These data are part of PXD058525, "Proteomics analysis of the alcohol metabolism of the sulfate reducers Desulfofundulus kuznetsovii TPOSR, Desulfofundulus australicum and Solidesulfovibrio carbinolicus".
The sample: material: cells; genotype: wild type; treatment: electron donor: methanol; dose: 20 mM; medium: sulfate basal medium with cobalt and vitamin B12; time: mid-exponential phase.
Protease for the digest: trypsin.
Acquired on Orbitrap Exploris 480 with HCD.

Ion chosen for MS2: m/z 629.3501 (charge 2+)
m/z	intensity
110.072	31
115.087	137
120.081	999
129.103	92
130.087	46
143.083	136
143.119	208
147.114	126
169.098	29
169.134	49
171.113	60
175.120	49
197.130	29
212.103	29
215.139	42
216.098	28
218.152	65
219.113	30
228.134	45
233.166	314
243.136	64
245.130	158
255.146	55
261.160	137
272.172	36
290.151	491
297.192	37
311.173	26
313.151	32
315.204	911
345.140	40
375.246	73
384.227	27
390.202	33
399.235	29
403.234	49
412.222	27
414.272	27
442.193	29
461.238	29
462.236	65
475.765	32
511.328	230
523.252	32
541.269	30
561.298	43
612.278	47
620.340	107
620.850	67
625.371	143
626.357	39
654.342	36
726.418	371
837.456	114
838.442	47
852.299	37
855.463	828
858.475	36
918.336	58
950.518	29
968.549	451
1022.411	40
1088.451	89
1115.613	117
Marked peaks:
* 147.114 = y1 +K
* 218.152 = y2 +A
* 315.204 = y3 +P
* 414.272 = y4 +V
* 511.328 = y5 +P
* 625.371 = y6 +N
* 726.418 = y7 +T
* 855.463 = y8 +E
* 968.549 = y9 +I
* 1115.613 = y10 +F
* 143.083 = b2 +AA
* 290.151 = b3 +F
* 403.234 = b4 +I
* 129.103 = y1-18
* 130.087 = y1-17
* 297.192 = y3-18
* 837.456 = y8-18
* 838.442 = y8-17
* 115.087 = a2
* 620.340 = precursor-18^2
* 169.098 = internal PA
* 169.134 = internal PV-28
* 197.130 = internal PV
* 212.103 = internal NP
* 215.139 = internal IE-28
* 216.098 = internal TN
* 219.113 = internal AF
* 233.166 = internal FI-28
* 243.136 = internal IE
* 261.160 = internal FI
* 311.173 = internal NPV
* 313.151 = internal TNP
* 345.140 = internal ETN
* 390.202 = internal FIE
* 412.222 = internal TNPV
* 442.193 = internal ETNP
* 120.081 = imm. F
Leading candidate: AAFIETNPVPAK (99%)
Modified residues: none
Formula: C58H92N14O17
Calculated mass: 1256.6765 Da
Error: +7.3 ppm
Cleavages seen: 10 of 11
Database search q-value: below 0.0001
From protein: 4-hydroxy-tetrahydrodipicolinate synthase (dapA, A0A4P6HPH8)
Position in protein: 243-254
Order not shown by the fragments: none